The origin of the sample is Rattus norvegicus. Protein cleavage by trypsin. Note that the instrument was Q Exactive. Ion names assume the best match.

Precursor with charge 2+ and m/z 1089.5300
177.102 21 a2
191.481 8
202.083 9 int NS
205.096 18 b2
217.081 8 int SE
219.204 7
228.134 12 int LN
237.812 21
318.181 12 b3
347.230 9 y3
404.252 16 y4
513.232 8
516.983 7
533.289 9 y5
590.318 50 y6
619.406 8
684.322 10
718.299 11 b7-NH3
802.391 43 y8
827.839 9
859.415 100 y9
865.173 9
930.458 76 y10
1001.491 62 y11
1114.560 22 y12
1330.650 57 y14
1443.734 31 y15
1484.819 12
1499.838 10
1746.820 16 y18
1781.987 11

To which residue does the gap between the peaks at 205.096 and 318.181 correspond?
gap=113.085; residue=leucine or isoleucine (L/I); residue mass=113.084

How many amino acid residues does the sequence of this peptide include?
It contains 22 residues.

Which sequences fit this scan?
GFLNSSELSELAAGPDGEGSLK
Probability correct: 99%

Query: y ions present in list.
y3, y4, y5, y6, y8, y9, y10, y11, y12, y14, y15 and y18.

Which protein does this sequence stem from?
Elongation factor Ts, mitochondrial (Tsfm, Q9QYU2), residues 161 to 182.

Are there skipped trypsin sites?
Missed cleavages: none.

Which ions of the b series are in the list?
b2 and b3.